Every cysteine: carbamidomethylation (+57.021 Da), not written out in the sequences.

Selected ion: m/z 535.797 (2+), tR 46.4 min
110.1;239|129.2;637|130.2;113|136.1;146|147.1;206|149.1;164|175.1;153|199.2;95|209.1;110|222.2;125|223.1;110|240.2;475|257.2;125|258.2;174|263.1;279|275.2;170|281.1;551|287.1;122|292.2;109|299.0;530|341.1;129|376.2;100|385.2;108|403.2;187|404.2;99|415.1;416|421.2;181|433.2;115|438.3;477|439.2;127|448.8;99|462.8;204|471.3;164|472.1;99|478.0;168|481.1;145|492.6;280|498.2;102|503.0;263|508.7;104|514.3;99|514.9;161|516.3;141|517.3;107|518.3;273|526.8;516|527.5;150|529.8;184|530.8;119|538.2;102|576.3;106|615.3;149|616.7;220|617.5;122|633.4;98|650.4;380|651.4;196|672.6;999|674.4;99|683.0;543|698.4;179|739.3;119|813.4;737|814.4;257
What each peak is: 147.1 y1; 275.2 y2; 438.3 y3; 650.4 y5; 813.4 y6; 471.3 y7²⁺; 258.2 b2; 421.2 b3; 633.4 b5; 129.2 y1-H2O; 240.2 b2-H2O; 403.2 b3-H2O; 516.3 b4-H2O; 615.3 b5-H2O; 526.8 precursor-H2O²⁺; 136.1 immonium Y; 439.2 y3 M+1; 651.4 y5 M+1; 814.4 y6 M+1
Assignment: EKYLVYQK
Probability correct: 0.99
Also possible: nothing close
Molecular formula: C51H79N11O14 | Calculated monoisotopic mass: 1069.5808 Da | Bond coverage: 6 of 7 | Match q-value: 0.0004 | Protein's organism: Mus musculus | Measured neutral mass: 1069.579 Da

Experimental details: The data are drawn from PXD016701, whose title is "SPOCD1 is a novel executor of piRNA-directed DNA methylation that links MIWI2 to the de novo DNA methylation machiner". The sample material stems from Mus musculus. Digestion: trypsin. The measurements used Orbitrap Fusion Lumos as the mass spectrometer and HCD for fragmentation. Low-resolution MS/MS; allow 0.5 m/z on fragment masses.